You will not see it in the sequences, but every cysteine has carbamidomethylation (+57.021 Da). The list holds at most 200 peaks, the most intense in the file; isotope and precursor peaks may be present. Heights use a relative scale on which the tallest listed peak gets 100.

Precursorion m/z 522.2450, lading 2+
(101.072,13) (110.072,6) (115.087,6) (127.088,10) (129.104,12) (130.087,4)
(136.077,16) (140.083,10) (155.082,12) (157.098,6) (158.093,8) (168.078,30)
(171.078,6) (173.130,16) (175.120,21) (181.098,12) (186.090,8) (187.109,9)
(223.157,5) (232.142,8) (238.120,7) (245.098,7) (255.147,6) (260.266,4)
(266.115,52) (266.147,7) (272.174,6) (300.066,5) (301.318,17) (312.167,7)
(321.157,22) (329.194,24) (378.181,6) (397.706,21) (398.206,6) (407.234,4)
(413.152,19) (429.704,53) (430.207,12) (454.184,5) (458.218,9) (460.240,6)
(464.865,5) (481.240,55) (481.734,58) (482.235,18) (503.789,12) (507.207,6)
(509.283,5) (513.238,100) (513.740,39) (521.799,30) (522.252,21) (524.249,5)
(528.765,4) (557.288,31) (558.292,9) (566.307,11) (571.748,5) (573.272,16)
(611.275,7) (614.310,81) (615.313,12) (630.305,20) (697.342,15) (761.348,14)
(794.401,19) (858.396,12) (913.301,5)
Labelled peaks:
175.120,y1
272.174,y2
329.194,y3
460.240,y4
557.288,y5
614.310,y6
761.348,y7
858.396,y8
429.704,y8²⁺
458.218,y9²⁺
186.090,b2
312.167,y3-NH3
794.401,y8-CH4SO
397.706,y8-CH4SO²⁺
168.078,b2-H2O
266.115,b3-NH3
413.152,b4-NH3
101.072,a1
158.093,a2
255.147,a3
513.238,parent-H2O²⁺
127.088,internal GP-CO
155.082,internal GP
245.098,internal PM[Oxidation]
398.206,y8-CH4SO²⁺ M+1
430.207,y8²⁺ M+1
513.740,parent-H2O²⁺ M+1
558.292,y5 M+1
615.313,y6 M+1
Peptide call: QGPM[Oxidation]GPMGPR
Assignment confidence: 0.99
Calculated mass: 1042.4688 Da
Explained intensity: 57%
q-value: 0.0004
Termini: one end was not made by the enzyme

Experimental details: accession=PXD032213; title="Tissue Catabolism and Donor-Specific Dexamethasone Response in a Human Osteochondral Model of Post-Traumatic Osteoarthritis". The sample analysed here came from Homo sapiens. Sample conditions: material: explant culture medium; clinical group: normal (Collins grade 0-1); treatment: no treatment; time: pooled medium days 3-21; medium: low-glucose phenol red-free DMEM. Digestion of the proteins employed trypsin. MS/MS on Q Exactive HF-X, fragmentation by HCD.